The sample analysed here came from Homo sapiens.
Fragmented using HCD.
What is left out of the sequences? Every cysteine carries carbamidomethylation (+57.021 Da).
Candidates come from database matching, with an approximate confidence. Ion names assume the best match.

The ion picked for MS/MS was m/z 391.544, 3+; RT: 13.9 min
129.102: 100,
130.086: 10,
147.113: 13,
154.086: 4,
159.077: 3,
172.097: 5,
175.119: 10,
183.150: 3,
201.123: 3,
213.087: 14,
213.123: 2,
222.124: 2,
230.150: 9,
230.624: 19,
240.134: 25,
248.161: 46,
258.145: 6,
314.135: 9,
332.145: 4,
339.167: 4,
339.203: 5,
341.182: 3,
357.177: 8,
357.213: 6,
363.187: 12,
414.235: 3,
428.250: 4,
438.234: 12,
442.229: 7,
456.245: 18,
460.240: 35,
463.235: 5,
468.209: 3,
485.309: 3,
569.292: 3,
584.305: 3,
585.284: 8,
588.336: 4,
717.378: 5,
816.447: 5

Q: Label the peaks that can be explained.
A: [(147.113, "y1 +K"), (248.161, "y2 +T"), (363.187, "y3 +D"), (460.240, "y4 +P"), (230.624, "y4 2+"), (588.336, "y5 +K"), (717.378, "y6 +E"), (816.447, "y7 +V"), (357.177, "b3 +[Acetyl]-GEK"), (456.245, "b4 +V"), (585.284, "b5 +E"), (463.235, "b8 2+ +KPD"), (129.102, "y1-H2O"), (130.086, "y1-NH3"), (230.150, "y2-H2O"), (442.229, "y4-H2O"), (339.167, "b3-H2O"), (438.234, "b4-H2O"), (428.250, "a4"), (213.087, "int(PD)"), (240.134, "int(EK-H2O)"), (258.145, "int(EK)"), (314.135, "int(PDT)"), (339.203, "int(EKV-H2O)"), (341.182, "int(KPD)"), (357.213, "int(EKV)"), (485.309, "int(KVEK)")]

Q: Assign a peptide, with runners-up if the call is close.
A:
- [Acetyl]-GEKVEKPDTK	0.99

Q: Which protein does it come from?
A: Large ribosomal subunit protein eL6 (RPL6, Q02878), residues 3 to 12.

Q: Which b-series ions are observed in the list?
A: b3, b4, b5 and b8.